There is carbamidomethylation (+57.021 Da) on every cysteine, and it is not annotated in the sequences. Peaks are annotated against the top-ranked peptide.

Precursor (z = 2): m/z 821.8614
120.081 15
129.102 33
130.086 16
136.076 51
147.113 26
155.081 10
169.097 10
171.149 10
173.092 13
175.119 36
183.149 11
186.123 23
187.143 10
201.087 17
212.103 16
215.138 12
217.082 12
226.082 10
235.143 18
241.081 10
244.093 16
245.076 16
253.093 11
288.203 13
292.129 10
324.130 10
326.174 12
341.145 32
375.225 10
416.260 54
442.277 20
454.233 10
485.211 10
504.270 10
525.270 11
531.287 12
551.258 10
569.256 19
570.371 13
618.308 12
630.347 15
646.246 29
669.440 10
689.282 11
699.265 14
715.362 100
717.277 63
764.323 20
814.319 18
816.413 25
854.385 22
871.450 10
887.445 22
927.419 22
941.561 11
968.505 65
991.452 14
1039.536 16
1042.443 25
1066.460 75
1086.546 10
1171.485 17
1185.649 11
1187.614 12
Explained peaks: imm. Y (136.076), y1 (175.119), a2 (235.143), N[Deamidated]GA internal (244.093), y2 (288.203), y4 (416.260), y8^2 (485.211), y5 (531.287), y7 (854.385), y9 (1066.460)
Leading candidate: VYQADPDCYN[Deamidated]GAIR
Reliability: 99%
PTMs: deamidation on N10; Calculated mass: 1641.7093 Da; Precursor error: -0.7 ppm; Explained intensity: 24%; Protein's organism: Schistosoma mansoni; Order taken from the database: V1-D5, C8-Y9, G11-A12

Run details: Sampled organism(s): Schistosoma mansoni. Recorded for this sample: material: male head; time: adult, 45 days after mouse infection; sex: male. Enzyme: trypsin.